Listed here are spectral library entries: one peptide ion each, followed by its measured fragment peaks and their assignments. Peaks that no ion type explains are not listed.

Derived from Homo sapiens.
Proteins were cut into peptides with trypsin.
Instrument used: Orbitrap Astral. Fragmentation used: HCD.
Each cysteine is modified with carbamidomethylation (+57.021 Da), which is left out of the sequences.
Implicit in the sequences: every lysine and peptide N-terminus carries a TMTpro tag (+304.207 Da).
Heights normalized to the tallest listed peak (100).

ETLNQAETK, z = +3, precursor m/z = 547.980
228.133[6] <int(LN)>
243.108[22] <int(NQ)>
276.687[6] <y2²⁺>
305.213[12] <cleaved tag>
434.256[53] <b1>
451.318[61] <y1>
517.294[31] <b2-H2O>
534.356[10] <y2-H2O>
535.304[100] <b2>
552.365[73] <y2>
620.396[16] <a3>
630.375[24] <b3-H2O>
648.385[73] <b3>
663.397[25] <y3-H2O>
681.405[47] <y3>
734.436[21] <y4-H2O>
752.449[22] <y4>
762.428[53] <b4>
890.489[9] <b5>
961.532[6] <b6>
How sure: 99%

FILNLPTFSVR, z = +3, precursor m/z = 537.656
120.082[10] <imm. F>
158.092[18] <y1-NH3>
171.112[7] <int(PT-CO)>
175.118[17] <y1>
199.106[8] <int(PT)>
361.216[8] <y3>
424.286[17] <a1>
452.281[53] <b1>
547.347[7] <b2-H2O>
565.368[65] <b2>
609.333[39] <y5>
678.451[51] <b3>
688.373[24] <y6-H2O>
706.386[100] <y6>
792.492[54] <b4>
819.472[8] <y7>
905.569[9] <b5>
933.515[8] <y8>
How sure: 99%

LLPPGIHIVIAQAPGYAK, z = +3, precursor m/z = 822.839
110.071[100] <imm. H>
136.075[8] <imm. Y>
213.161[6] <int(IV)>
223.154[8] <int(IH-CO)>
251.149[9] <int(IH)>
305.214[10] <cleaved tag>
418.295[20] <b1>
451.320[36] <y1>
516.827[88] <b7²⁺>
522.356[15] <y2>
531.381[58] <b2>
573.370[20] <b8²⁺>
622.905[23] <b9²⁺>
623.407[30] <b9²⁺ isotope>
724.434[5] <y4-H2O>
742.436[5] <y4>
778.993[7] <b12²⁺>
782.512[26] <b5>
839.491[65] <y5>
867.595[6] <a6>
895.593[31] <b6>
910.528[13] <y6>
How sure: 99%

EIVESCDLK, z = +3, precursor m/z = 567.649
229.118[5] <int(VE)>
248.072[7] <int(SC)>
276.063[12] <int(CD)>
305.213[17] <cleaved tag>
363.096[11] <int(SCD)>
434.256[34] <b1>
451.319[100] <y1>
547.343[57] <b2>
564.405[21] <y2>
618.413[6] <a3>
646.407[39] <b3>
661.427[6] <y3-H2O>
679.433[19] <y3>
775.450[27] <b4>
862.488[11] <b5>
How sure: 99%